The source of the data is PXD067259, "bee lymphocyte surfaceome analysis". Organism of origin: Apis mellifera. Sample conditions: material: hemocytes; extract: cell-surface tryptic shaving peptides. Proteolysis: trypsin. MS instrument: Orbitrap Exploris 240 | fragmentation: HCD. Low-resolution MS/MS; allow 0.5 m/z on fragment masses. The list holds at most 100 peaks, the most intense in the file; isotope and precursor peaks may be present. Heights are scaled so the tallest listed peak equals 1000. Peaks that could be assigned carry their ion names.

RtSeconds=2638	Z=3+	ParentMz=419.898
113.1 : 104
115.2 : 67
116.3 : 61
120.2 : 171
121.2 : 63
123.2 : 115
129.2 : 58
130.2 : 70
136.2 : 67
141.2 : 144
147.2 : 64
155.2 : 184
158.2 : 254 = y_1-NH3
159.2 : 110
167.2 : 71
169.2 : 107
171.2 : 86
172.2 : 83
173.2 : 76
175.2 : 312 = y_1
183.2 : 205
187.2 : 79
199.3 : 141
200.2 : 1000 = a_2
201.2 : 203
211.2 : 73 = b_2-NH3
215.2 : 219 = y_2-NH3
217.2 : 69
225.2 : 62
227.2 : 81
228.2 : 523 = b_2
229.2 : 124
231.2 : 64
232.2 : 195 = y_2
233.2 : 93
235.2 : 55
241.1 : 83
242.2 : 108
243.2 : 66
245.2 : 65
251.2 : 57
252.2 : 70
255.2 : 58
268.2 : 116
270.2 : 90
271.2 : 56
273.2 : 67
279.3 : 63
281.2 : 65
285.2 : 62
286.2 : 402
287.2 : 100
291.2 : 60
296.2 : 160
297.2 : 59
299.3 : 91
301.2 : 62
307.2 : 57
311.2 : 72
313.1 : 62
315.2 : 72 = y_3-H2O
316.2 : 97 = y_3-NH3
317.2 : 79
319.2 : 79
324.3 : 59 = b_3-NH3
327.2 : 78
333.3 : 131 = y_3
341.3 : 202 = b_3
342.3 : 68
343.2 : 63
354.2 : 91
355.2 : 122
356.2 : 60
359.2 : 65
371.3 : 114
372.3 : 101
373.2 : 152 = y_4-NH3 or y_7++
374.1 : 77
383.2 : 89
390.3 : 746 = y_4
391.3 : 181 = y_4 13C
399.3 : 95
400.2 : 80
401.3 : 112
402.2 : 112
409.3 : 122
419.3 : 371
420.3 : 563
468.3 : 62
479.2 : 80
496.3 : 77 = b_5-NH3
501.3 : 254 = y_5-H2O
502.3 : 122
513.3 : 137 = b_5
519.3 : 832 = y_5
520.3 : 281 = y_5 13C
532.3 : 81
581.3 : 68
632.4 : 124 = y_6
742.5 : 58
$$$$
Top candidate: NILGDLIEGTGR
Reliability: 99%
Runners-up: none close
Modifications: none
Share of listed intensity explained: 42%
Taxon: Apis mellifera
Cleavage: one end was not made by the enzyme
Order not shown by the fragments: N1-I2, G4-D5